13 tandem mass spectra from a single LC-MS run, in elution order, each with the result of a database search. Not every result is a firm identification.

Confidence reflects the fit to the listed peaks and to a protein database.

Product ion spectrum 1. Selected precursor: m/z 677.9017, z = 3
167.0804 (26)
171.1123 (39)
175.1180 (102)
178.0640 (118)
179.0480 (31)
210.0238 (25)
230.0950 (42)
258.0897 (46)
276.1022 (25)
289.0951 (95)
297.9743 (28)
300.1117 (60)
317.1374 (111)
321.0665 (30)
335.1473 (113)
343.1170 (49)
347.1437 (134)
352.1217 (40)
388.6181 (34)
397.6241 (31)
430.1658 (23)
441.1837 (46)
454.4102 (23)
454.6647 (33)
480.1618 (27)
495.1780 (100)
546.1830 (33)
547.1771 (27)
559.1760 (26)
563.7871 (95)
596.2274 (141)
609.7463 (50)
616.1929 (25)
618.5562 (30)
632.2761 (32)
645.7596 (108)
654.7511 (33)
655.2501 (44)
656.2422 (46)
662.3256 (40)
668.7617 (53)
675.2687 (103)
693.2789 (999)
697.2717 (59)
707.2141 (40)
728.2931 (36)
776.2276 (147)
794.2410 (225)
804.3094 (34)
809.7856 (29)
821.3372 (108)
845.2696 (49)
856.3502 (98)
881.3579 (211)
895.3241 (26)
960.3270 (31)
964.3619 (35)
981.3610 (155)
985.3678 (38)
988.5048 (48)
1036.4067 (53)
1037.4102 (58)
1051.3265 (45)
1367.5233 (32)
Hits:
* M(+15.99)THC(+57.02)C(+57.02)SPC(+57.02)C(+57.02)QPTC(+57.02)C(+57.02)R picked at isotope +1: probable
What each peak is: y1 at 175.1180, int. PC(+57.02)-CO at 230.0950, int. PC(+57.02) at 258.0897, int. C(+57.02)Q at 289.0951, y2-H2O at 317.1374, int. C(+57.02)C(+57.02) at 321.0665, y2 at 335.1473, y5++ at 347.1437, y3 at 495.1780, b4 at 546.1830, int. THC(+57.02)C(+57.02) at 559.1760, y4 at 596.2274, y5-H2O at 675.2687, y5 at 693.2789, y6-NH3 at 804.3094, y6 at 821.3372, y7 at 981.3610

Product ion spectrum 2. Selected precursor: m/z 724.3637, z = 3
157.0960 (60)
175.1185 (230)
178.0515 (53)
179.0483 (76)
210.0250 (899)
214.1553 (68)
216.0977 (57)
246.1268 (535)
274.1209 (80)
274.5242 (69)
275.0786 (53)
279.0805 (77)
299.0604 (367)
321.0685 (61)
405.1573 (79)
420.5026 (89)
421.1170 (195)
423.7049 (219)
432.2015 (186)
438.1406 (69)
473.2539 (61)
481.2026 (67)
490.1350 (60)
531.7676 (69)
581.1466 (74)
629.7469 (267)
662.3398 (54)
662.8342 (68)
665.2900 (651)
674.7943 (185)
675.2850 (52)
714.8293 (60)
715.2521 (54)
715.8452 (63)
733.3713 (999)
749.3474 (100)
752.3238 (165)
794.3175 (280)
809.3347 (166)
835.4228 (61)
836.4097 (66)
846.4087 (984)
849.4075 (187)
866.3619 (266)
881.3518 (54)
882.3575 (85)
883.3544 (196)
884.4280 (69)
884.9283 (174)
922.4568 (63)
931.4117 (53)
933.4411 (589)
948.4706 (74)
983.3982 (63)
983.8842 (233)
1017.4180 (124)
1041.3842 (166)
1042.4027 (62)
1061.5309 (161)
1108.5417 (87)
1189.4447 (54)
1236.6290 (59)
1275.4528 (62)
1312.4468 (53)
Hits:
* C(+57.02)LKAGFSSGSLKSPGGASGGSTR picked at isotope +2: probable
What each peak is: y1 at 175.1185, int. GAS at 216.0977, a2 at 246.1268, b2 at 274.1209, y10++ at 423.7049, b4 at 473.2539, b13++ at 662.3398, y9 at 749.3474, y10 at 846.4087, y20++ at 884.4280, y20++ M+1 at 884.9283, y11 at 933.4411, y21++ at 948.4706, y12 at 1061.5309, b11 at 1108.5417, b12 at 1236.6290

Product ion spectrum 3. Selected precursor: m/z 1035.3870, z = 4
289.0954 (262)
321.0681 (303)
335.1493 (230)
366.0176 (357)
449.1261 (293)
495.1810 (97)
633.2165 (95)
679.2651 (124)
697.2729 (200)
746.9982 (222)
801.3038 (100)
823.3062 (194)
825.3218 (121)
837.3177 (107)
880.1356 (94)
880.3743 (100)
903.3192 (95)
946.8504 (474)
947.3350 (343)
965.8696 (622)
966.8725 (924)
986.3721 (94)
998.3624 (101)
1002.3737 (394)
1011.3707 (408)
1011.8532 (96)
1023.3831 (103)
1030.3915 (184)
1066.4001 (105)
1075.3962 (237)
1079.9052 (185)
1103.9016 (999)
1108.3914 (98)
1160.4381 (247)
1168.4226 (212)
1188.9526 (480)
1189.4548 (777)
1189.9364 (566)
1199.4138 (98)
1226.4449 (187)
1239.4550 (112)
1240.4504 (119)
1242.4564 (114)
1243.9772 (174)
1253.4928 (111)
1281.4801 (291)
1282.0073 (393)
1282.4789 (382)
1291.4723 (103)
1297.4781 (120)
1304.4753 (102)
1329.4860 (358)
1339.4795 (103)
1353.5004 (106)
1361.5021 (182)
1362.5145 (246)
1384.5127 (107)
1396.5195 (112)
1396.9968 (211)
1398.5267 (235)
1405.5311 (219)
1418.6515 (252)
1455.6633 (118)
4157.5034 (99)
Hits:
* VSSC(+57.02)C(+57.02)GSVC(+57.02)SDQSC(+57.02)GQGLGQESC(+57.02)C(+57.02)RPSC(+57.02)C(+57.02)QTTC(+57.02)C(+57.02)R picked at isotope +3: secure
What each peak is: y2 at 335.1493, int. C(+57.02)C(+57.02)Q at 449.1261, y3 at 495.1810, b6-H2O at 633.2165, y5-H2O at 679.2651, y5 at 697.2729, y12++ at 823.3062, y6 at 825.3218, b8 at 837.3177, y13++ at 903.3192, y14++ at 946.8504, y15-H2O++ at 1002.3737, y15++ at 1011.3707, p-NH3++++ at 1030.3915, y16-H2O++ at 1066.4001, y16++ at 1075.3962, y17++ at 1103.9016, y18++ at 1160.4381, y19++ at 1188.9526, y19++ M+1 at 1189.4548, b11 at 1199.4138, y20-H2O++ at 1243.9772, y21++ at 1281.4801, y10 at 1329.4860, y22++ at 1361.5021, b13-H2O at 1396.5195

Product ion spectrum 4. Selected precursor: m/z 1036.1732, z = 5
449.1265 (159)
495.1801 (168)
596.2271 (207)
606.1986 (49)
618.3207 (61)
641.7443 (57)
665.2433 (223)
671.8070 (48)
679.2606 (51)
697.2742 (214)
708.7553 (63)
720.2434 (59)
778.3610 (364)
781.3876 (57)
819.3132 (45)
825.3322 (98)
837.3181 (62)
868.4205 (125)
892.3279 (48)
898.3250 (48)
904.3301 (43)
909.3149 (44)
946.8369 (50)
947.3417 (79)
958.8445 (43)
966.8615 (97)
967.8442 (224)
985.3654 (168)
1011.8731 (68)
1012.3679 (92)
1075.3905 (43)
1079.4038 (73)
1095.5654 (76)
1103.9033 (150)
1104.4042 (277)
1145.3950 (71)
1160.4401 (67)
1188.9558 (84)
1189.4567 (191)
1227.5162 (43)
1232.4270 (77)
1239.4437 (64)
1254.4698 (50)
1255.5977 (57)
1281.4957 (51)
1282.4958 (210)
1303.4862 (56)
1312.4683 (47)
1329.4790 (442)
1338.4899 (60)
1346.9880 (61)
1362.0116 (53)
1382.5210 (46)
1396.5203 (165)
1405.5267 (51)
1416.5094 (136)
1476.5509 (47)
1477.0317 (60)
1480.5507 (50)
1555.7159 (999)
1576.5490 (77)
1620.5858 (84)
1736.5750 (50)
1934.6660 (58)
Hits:
* TTC(+57.02)C(+57.02)RPSC(+57.02)C(+57.02)VSSC(+57.02)C(+57.02)RPQC(+57.02)C(+57.02)QSVC(+57.02)C(+57.02)QPTC(+57.02)C(+57.02)SPSC(+57.02)C(+57.02)QTTC(+57.02)C(+57.02)R picked at isotope +3: secure
What each peak is: int. QC(+57.02)C(+57.02) at 449.1265, y3 at 495.1801, y4 at 596.2271, int. PTC(+57.02)C(+57.02)S at 606.1986, b10++ at 641.7443, y10++ at 665.2433, b5 at 679.2606, y5 at 697.2742, y11++ at 708.7553, y6 at 825.3322, b21+++ at 898.3250, y15-H2O++ at 958.8445, b15++ at 966.8615, y15++ at 967.8442, y7 at 985.3654, b17++ at 1079.4038, y8 at 1145.3950, y9 at 1232.4270, b19++ at 1239.4437, b20++ at 1303.4862, y10-NH3 at 1312.4683, y10 at 1329.4790, b21-NH3++ at 1338.4899, b21++ at 1346.9880, b22++ at 1396.5203, y11 at 1416.5094, b23++ at 1476.5509, y12 at 1576.5490, b25++ at 1620.5858, y13 at 1736.5750, y15 at 1934.6660

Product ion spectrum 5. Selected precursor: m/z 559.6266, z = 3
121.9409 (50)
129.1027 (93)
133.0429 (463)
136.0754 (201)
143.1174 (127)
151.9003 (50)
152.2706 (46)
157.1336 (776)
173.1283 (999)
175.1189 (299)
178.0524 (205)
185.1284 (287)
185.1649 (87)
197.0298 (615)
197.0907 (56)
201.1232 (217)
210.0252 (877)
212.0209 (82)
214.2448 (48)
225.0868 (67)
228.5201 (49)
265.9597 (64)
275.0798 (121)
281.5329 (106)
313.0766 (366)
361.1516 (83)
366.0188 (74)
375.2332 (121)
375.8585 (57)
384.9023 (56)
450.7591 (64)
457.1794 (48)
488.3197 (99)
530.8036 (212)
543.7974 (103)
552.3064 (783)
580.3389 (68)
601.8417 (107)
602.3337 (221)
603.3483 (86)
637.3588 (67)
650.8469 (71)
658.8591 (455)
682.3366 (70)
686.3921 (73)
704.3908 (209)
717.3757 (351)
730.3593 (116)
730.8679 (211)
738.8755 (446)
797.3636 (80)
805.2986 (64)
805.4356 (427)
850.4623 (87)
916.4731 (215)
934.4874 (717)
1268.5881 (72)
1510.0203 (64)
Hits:
* SLC(+57.02)NVGFGRPR(+0.98)VASR: outside chance
* SLC(+57.02)NVGFGR(+0.98)PRVASR: outside chance
The fragments leave the site open.
What each peak is for the first candidate: immonium C(cam) at 133.0429, a2 at 173.1283, y1 at 175.1189, b2 at 201.1232, b3 at 361.1516, b4-H2O at 457.1794, y10-NH3++ at 543.7974, y10++ at 552.3064, y11++ at 601.8417, y12++ at 658.8591, y6 at 686.3921, y13-NH3++ at 730.3593, y13++ at 738.8755

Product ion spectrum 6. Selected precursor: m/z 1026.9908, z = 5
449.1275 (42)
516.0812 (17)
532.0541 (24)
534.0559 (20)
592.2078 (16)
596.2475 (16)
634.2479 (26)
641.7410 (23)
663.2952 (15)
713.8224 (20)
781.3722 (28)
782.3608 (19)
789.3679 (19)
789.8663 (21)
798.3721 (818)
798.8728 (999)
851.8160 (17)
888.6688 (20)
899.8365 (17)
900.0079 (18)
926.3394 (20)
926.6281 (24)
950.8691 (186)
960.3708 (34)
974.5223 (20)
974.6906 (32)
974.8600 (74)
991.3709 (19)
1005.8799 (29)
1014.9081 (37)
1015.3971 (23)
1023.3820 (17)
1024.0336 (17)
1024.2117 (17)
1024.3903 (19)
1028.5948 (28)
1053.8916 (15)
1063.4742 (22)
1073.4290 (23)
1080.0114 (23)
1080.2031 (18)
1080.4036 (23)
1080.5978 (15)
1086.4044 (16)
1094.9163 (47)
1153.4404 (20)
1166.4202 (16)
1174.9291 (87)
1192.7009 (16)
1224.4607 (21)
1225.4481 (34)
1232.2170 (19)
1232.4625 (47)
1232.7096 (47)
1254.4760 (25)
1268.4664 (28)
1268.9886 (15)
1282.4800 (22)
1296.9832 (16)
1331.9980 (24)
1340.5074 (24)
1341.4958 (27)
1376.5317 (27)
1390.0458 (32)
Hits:
* TTC(+57.02)C(+57.02)RPSC(+57.02)C(+57.02)VSSC(+57.02)FRPQC(+57.02)C(+57.02)QSVYC(+57.02)QPTC(+57.02)C(+57.02)RPSC(+57.02)GQTTC(+57.02)C(+57.02)R picked at isotope +1: uncertain
* TTC(+57.02)C(+57.02)RPSC(+57.02)C(+57.02)VSSC(+57.02)FRPQ(+0.98)C(+57.02)C(+57.02)QSVYC(+57.02)QPTC(+57.02)C(+57.02)RPSC(+57.02)GQTTC(+57.02)C(+57.02)R: outside chance
* TTC(+57.02)C(+57.02)RPSC(+57.02)C(+57.02)VSSC(+57.02)FRPQC(+57.02)C(+57.02)QSVYC(+57.02)Q(+0.98)PTC(+57.02)C(+57.02)RPSC(+57.02)GQTTC(+57.02)C(+57.02)R: outside chance
What each peak is for the first candidate: b9++ at 592.2078, y15+++ at 634.2479, b10++ at 641.7410, y13++ at 851.8160, y15++ at 950.8691, b15++ at 960.3708, y16-H2O++ at 1005.8799, y16++ at 1014.9081, b8 at 1023.3820, y8-H2O at 1024.3903, y17-NH3++ at 1086.4044, y17++ at 1094.9163, b19-NH3++ at 1224.4607, y29+++ at 1254.4760, b10 at 1282.4800, b20++ at 1296.9832, b21-NH3++ at 1331.9980, b21++ at 1340.5074, b22++ at 1390.0458

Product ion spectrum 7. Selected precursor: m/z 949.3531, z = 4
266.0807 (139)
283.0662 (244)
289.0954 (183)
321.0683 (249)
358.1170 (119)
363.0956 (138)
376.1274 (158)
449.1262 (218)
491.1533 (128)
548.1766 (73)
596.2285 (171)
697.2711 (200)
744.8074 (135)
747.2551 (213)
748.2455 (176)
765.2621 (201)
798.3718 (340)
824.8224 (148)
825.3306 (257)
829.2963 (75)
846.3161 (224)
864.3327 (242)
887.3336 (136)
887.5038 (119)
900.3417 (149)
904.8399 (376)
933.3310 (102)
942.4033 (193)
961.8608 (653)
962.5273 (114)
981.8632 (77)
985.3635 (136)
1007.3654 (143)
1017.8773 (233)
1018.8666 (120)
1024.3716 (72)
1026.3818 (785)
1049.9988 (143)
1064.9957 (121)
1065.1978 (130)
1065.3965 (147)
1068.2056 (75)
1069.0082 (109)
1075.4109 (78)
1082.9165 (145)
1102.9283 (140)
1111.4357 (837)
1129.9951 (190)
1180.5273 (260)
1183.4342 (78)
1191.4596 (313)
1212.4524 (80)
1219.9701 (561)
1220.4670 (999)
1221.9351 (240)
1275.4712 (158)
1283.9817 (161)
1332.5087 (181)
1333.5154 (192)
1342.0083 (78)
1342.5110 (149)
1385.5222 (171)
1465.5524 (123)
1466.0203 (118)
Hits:
* VNSC(+57.02)C(+57.02)GSVC(+57.02)SDQGC(+57.02)GLENC(+57.02)C(+57.02)RPSYC(+57.02)QTTC(+57.02)C(+57.02)R picked at isotope +2: favoured
* VNSC(+57.02)C(+57.02)GSVC(+57.02)SDQ(+0.98)GC(+57.02)GLENC(+57.02)C(+57.02)RPSYC(+57.02)QTTC(+57.02)C(+57.02)R picked at isotope +1: outside chance
Deamidation and a 13C precursor both add about 1 Da.
What each peak is for the first candidate: int. C(+57.02)Q at 289.0954, int. C(+57.02)C(+57.02) at 321.0683, int. C(+57.02)SD at 363.0956, int. C(+57.02)SDQ at 491.1533, y4 at 596.2285, y5 at 697.2711, y11++ at 744.8074, b7-H2O at 747.2551, b7-NH3 at 748.2455, b7 at 765.2621, y12++ at 824.8224, y6 at 825.3306, b8-H2O at 846.3161, b8 at 864.3327, y13++ at 904.8399, y14++ at 961.8608, y7 at 985.3635, y15-NH3++ at 1017.8773, b9 at 1024.3716, y15++ at 1026.3818, y16++ at 1082.9165, y17-NH3++ at 1102.9283, y17++ at 1111.4357, y18++ at 1191.4596, y19++ at 1219.9701, y19++ M+1 at 1220.4670, b21-H2O++ at 1221.9351, y20-NH3++ at 1275.4712, y20++ at 1283.9817, y10 at 1332.5087, y10 M+1 at 1333.5154

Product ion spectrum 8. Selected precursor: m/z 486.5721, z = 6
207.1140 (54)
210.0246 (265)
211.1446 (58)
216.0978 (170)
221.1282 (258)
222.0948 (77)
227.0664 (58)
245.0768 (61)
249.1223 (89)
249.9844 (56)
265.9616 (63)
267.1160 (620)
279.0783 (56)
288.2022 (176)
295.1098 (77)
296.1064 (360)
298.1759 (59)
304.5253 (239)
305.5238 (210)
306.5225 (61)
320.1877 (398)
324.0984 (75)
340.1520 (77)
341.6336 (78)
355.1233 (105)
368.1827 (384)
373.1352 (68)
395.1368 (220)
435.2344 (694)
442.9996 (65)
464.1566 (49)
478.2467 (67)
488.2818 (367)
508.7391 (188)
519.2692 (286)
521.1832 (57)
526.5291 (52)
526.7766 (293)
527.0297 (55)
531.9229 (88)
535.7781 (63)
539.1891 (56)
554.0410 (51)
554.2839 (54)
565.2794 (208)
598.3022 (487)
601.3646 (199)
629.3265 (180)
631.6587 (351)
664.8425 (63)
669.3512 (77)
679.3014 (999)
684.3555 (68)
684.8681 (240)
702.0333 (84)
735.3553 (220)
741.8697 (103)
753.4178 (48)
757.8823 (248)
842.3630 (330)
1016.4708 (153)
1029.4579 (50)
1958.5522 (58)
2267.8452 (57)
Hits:
* C(+57.02)YASGGSQPLSYKWAKISGHHYPYR picked at isotope +1: secure
What each peak is: int. ASG at 216.0978, a2 at 296.1064, int. PLS at 298.1759, b2 at 324.0984, y5++ at 368.1827, b3 at 395.1368, y3 at 435.2344, b4-H2O at 464.1566, int. YKW at 478.2467, y8++ at 508.7391, b5-H2O at 521.1832, b5 at 539.1891, y9++ at 565.2794, y4 at 598.3022, y10++ at 629.3265, y15+++ at 631.6587, y11++ at 664.8425, y16+++ at 669.3512, y5 at 735.3553, y12++ at 757.8823, y8 at 1016.4708

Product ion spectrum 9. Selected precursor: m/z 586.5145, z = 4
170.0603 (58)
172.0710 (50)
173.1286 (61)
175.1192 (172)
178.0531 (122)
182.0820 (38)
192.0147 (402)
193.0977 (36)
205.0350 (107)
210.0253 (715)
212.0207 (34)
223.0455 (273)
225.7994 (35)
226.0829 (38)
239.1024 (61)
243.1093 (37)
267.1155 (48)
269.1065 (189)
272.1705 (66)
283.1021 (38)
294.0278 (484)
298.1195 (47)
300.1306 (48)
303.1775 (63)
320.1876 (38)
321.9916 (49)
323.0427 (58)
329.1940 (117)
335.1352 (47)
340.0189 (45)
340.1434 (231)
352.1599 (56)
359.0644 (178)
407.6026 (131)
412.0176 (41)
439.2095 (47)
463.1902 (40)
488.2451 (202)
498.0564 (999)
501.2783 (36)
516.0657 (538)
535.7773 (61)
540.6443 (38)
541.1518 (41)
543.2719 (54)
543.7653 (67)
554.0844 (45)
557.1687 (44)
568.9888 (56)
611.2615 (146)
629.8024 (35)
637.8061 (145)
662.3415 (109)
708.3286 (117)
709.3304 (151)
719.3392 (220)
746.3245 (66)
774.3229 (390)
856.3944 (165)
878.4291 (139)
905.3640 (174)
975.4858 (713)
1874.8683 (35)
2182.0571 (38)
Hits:
* MHAVN(+0.98)GYMYGNQPGLNMC(+57.02)KR picked at isotope +1: probable
What each peak is: y1 at 175.1192, b2 at 269.1065, int. GNQ at 300.1306, int. YGN at 335.1352, b3 at 340.1434, b4 at 439.2095, int. YGNQ at 463.1902, y8++ at 488.2451, y9-NH3++ at 543.7653, b6 at 611.2615, y11++ at 637.8061, y5 at 708.3286, y5 M+1 at 709.3304, y12++ at 719.3392, a7 at 746.3245, b7 at 774.3229, y7 at 878.4291, b8 at 905.3640, y8 at 975.4858

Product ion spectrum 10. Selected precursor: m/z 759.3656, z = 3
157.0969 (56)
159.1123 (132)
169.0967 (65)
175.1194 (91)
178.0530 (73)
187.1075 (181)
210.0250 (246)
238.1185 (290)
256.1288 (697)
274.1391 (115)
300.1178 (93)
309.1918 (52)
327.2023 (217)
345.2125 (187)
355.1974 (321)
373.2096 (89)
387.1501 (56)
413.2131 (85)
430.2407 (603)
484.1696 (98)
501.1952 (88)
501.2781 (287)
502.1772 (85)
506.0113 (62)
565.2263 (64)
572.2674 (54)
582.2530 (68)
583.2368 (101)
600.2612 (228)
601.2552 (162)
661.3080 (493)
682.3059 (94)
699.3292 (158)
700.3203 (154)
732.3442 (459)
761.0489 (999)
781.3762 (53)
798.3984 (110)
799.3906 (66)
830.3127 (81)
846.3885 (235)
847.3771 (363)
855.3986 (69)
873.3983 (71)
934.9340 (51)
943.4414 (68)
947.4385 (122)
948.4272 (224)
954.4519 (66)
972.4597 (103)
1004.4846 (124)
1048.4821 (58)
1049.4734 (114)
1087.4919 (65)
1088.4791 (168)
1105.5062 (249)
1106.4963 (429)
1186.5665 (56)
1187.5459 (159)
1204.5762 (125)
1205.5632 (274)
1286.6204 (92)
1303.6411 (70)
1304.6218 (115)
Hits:
* VSSVPSNSN(+0.98)VVVGTTN(+0.98)AC(+57.02)APSAR: uncertain
* VSSVPSN(+0.98)SNVVVGTTN(+0.98)AC(+57.02)APSAR: outside chance
* VSSVPSN(+0.98)SNVVVGTTNAC(+57.02)APSAR picked at isotope +1: outside chance
What each peak is for the first candidate: int. VG at 157.0969, a2 at 159.1123, b2-H2O at 169.0967, y1 at 175.1194, b2 at 187.1075, b3-H2O at 256.1288, b3 at 274.1391, a4 at 345.2125, b4-H2O at 355.1974, b4 at 373.2096, y4-NH3 at 413.2131, y4 at 430.2407, int. PSNSN(+0.98) at 501.1952, y5 at 501.2781, int. PSNSN(+0.98)V at 600.2612, y6 at 661.3080, y7 at 732.3442, y8 at 847.3771, b9-H2O at 855.3986, b9 at 873.3983, y19-H2O++ at 943.4414, y9 at 948.4272, b10-H2O at 954.4519, b10 at 972.4597, y10 at 1049.4734, y11-H2O at 1088.4791, y11 at 1106.4963, y12-H2O at 1187.5459, y12 at 1205.5632, y13-H2O at 1286.6204, y13 at 1304.6218

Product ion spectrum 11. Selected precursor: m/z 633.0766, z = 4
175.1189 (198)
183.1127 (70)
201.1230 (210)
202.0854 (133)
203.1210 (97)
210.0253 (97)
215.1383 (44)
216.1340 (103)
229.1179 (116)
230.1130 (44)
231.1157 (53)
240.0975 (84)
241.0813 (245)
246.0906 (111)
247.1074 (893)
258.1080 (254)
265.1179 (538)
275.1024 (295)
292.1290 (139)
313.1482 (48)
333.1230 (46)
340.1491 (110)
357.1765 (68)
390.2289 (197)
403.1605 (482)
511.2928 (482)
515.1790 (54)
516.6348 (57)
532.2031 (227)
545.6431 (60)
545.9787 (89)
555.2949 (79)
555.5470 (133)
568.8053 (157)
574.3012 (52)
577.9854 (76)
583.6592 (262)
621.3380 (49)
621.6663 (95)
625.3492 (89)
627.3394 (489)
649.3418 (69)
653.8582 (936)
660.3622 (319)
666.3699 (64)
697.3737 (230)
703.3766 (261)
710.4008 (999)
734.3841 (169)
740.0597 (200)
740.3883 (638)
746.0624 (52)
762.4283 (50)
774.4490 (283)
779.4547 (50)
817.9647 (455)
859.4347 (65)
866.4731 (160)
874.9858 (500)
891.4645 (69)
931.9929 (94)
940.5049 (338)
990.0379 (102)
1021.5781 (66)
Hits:
* EYQEVMNSKLGLDIEIATYRR picked at isotope +1: secure
What each peak is: y1 at 175.1189, int. EV-CO at 201.1230, int. VM-CO at 203.1210, int. SK at 216.1340, int. EV at 229.1179, int. QE-CO at 230.1130, int. VM at 231.1157, int. QE-H2O at 240.0975, int. MN at 246.0906, int. QE at 258.1080, a2 at 265.1179, b2-H2O at 275.1024, int. YQ at 292.1290, int. MNS at 333.1230, int. QEV at 357.1765, y6++ at 390.2289, b3-H2O at 403.1605, y8++ at 511.2928, y13+++ at 516.6348, b4-H2O at 532.2031, y14+++ at 545.6431, y14+++ M+1 at 545.9787, y9++ at 568.8053, y15+++ at 583.6592, y10++ at 625.3492, y16+++ at 627.3394, y5-NH3 at 649.3418, y11++ at 653.8582, y17+++ at 660.3622, y5 at 666.3699, y18+++ at 703.3766, y12++ at 710.4008, y19+++ at 746.0624, y6-NH3 at 762.4283, y13++ at 774.4490, y6 at 779.4547, y14++ at 817.9647, y15-NH3++ at 866.4731, y15++ at 874.9858, y7-NH3 at 891.4645, y16-NH3++ at 931.9929, y16++ at 940.5049, y17++ at 990.0379, y8 at 1021.5781

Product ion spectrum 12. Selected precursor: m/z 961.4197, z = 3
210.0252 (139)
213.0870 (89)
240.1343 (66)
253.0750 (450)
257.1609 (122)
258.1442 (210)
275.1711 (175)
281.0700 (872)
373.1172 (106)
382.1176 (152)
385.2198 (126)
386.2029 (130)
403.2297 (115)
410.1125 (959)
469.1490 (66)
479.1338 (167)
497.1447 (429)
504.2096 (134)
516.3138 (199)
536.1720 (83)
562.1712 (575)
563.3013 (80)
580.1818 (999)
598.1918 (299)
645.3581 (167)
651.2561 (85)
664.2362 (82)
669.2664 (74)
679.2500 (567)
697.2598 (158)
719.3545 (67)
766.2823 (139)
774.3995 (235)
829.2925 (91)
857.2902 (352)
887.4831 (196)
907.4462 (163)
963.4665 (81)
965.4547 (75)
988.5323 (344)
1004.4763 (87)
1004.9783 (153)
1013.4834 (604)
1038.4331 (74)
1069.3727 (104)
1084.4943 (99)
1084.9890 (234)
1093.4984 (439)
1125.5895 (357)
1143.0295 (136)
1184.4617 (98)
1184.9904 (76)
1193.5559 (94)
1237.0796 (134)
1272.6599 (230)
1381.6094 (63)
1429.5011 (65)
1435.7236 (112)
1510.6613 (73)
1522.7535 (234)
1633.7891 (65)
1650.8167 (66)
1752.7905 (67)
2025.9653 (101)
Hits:
* C(+39.99)HESTVC(+57.02)PDYQSYFHTIEELQQK: favoured
What each peak is: int. PD at 213.0870, a2 at 253.0750, y2-H2O at 257.1609, y2-NH3 at 258.1442, y2 at 275.1711, b2 at 281.0700, int. C(+57.02)PD at 373.1172, a3 at 382.1176, y3-H2O at 385.2198, y3-NH3 at 386.2029, y3 at 403.2297, b3 at 410.1125, a4 at 469.1490, b4-H2O at 479.1338, b4 at 497.1447, int. PDYQ at 504.2096, y4 at 516.3138, y9++ at 563.3013, b5-H2O at 580.1818, b5 at 598.1918, y5 at 645.3581, a6 at 669.2664, b6-H2O at 679.2500, b6 at 697.2598, y6 at 774.3995, a7 at 829.2925, b7 at 857.2902, y7 at 887.4831, y14++ at 907.4462, y8 at 988.5323, y16-H2O++ at 1004.4763, y16-H2O++ M+1 at 1004.9783, y16++ at 1013.4834, b9 at 1069.3727, y17-H2O++ at 1084.4943, y17-NH3++ at 1084.9890, y17++ at 1093.4984, y9 at 1125.5895, y18++ at 1143.0295, y19++ at 1193.5559, y20++ at 1237.0796, y10 at 1272.6599, y11 at 1435.7236, y12 at 1522.7535, y13-NH3 at 1633.7891, y13 at 1650.8167, y16 at 2025.9653

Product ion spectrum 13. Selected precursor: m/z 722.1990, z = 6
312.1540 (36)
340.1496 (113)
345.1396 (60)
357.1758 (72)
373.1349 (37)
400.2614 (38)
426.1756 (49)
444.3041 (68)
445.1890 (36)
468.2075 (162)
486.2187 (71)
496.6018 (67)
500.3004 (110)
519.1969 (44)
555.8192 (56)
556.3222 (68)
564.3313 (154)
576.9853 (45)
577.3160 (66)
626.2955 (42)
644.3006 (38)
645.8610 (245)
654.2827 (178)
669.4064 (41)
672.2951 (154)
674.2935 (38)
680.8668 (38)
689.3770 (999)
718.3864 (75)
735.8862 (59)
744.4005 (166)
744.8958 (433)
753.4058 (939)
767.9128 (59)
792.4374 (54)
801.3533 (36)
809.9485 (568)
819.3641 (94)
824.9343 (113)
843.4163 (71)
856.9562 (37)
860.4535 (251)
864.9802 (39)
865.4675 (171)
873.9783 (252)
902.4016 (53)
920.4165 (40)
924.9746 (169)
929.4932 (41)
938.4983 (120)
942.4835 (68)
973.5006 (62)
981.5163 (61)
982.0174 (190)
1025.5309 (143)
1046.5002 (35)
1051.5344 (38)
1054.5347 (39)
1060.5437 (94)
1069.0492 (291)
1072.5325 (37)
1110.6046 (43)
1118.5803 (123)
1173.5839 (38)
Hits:
* EVEQWFTTQTEELNKQVVSSSEQLQSYQAEIIELRR picked at isotope +2: favoured
* EVEQWFTTQTEELN(+0.98)KQVVSSSEQLQSYQAEIIELRR picked at isotope +1: outside chance
Deamidation and a 13C precursor both add about 1 Da.
What each peak is for the first candidate: b3-H2O at 340.1496, int. SEQ at 345.1396, int. VEQ at 357.1758, y6++ at 400.2614, y3 at 444.3041, b4-H2O at 468.2075, b4 at 486.2187, y8++ at 500.3004, y9-NH3++ at 555.8192, y4-NH3 at 556.3222, y9++ at 564.3313, a5 at 644.3006, y10++ at 645.8610, b5-H2O at 654.2827, y5-NH3 at 669.4064, b5 at 672.2951, y11-NH3++ at 680.8668, y11++ at 689.3770, y12-H2O++ at 744.4005, y12-NH3++ at 744.8958, y12++ at 753.4058, b6-H2O at 801.3533, y13++ at 809.9485, b6 at 819.3641, y14-H2O++ at 864.9802, y14-NH3++ at 865.4675, y14++ at 873.9783, b7-H2O at 902.4016, b7 at 920.4165, y15-H2O++ at 929.4932, y15++ at 938.4983, y16-NH3++ at 973.5006, y16++ at 982.0174, y17++ at 1025.5309, y18++ at 1069.0492, y19++ at 1118.5803

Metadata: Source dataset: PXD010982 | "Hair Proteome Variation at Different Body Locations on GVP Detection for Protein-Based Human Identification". The sample derives from Homo sapiens. Conditions of this sample: material: hair. The proteins underwent trypsin digestion. Precursors were fragmented using HCD; instrument: Q Exactive.